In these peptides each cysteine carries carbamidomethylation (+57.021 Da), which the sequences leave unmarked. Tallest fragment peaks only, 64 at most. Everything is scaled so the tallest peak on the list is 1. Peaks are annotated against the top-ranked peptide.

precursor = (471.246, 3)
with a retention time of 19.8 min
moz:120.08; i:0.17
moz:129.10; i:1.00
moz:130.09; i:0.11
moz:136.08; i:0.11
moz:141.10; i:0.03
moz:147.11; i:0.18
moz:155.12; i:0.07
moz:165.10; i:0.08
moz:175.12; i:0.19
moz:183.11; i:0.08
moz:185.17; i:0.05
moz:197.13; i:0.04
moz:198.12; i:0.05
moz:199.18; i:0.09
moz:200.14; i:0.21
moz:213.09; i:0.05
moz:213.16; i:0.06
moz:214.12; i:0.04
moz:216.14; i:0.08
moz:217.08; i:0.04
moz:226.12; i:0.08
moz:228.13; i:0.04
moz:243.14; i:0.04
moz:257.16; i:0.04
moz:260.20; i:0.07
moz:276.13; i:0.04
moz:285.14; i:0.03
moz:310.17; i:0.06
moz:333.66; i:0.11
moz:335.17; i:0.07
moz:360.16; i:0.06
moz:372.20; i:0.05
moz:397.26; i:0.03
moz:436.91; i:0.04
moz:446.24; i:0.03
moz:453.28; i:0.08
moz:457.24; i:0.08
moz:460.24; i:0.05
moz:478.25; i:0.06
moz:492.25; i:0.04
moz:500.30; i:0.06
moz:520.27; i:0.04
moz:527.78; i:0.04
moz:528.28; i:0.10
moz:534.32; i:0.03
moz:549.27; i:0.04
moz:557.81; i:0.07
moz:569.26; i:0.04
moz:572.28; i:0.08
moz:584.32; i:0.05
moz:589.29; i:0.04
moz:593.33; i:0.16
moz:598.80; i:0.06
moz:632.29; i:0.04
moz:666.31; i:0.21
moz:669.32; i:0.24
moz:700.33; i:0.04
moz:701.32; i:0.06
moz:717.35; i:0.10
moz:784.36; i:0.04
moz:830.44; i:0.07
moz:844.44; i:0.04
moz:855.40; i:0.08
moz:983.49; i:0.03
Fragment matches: {"147.11": "y_1", "310.17": "y_2", "457.24": "y_3", "572.28": "y_4", "669.32": "y_5", "335.17": "y_5^2", "784.36": "y_6", "855.40": "y_7", "983.49": "y_8", "492.25": "y_8^2", "549.27": "y_9^2", "598.80": "y_10^2", "216.14": "b_2", "372.20": "b_7^2", "478.25": "b_9^2", "129.10": "y_1-H2O", "130.09": "y_1-NH3", "198.12": "b_2-H2O", "360.16": "internal PDF", "120.08": "Imm-F", "136.08": "Imm-Y"}
Assignment: SKVNKADPDFYK, secure, 99%
Chemical formula: C64H98N16O20; Cleavages seen: 10 of 11; Organism: Dicentrarchus labrax; Neutral mass: 1410.716 Da

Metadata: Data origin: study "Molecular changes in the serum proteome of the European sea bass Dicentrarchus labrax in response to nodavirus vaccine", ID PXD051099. The biological source of the sample is Dicentrarchus labrax. Digestion of the proteins employed trypsin. Measured on Orbitrap Exploris 480.